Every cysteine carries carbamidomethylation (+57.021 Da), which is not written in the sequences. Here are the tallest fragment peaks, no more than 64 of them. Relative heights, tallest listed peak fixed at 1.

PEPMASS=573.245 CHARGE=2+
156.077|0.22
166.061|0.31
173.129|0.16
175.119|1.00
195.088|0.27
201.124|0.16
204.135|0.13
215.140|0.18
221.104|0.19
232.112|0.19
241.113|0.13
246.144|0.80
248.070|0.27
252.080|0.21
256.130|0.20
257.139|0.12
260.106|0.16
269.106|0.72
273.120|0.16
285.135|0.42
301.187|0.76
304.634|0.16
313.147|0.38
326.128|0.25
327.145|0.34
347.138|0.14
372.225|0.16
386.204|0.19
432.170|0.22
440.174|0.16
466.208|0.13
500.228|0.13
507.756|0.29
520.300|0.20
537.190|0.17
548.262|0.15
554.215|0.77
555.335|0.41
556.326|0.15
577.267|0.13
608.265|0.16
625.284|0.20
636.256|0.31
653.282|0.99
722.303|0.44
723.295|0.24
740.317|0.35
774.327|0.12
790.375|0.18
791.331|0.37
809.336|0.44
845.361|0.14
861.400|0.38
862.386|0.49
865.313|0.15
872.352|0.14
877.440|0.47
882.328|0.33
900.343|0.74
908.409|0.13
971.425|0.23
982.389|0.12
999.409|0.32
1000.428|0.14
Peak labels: 653.282 (b6), 246.144 (y2), 554.215 (b5), 900.343 (b8), 722.303 (b7-H2O), 740.317 (b7), 327.145 (b6^2), 882.328 (b8-H2O), 999.409 (b9), 636.256 (b6-NH3), 195.088 (b2), 326.128 (b3), 723.295 (b7-NH3), 971.425 (a9), 625.284 (a6), 537.190 (b5-NH3), 440.174 (b4), 347.138 (internal VSC), 872.352 (a8), 982.389 (b9-NH3)
Leading candidate: GHMNNVSCVQ
Conf.: high, 99%
Mods: only the fixed ones
Elemental formula: C44H72N16O16S2
Calculated monoisotopic mass: 1144.4754 Da
Intensity explained: 39%
Bonds covered: 8 of 9
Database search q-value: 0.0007
Peptide ends: one end was not made by the enzyme
Order not fixed by the main ion series: G1-H2

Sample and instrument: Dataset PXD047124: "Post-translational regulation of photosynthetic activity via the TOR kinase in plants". Sample: Nicotiana benthamiana. Agroinfiltrated leaves; biotin-labelled proteins enriched on streptavidin beads, or GFP-fusions immunoprecipitated with anti-GFP nanobody beads; on-bead or S-trap trypsin digestion; C18 nanoLC, Q Exactive Plus positive mode, top-10 DDA. The sample: material: leaf; treatment: AZD-8055 (TOR inhibitor); dose: 10 µM. The digesting enzyme was trypsin. Precursors were fragmented using HCD.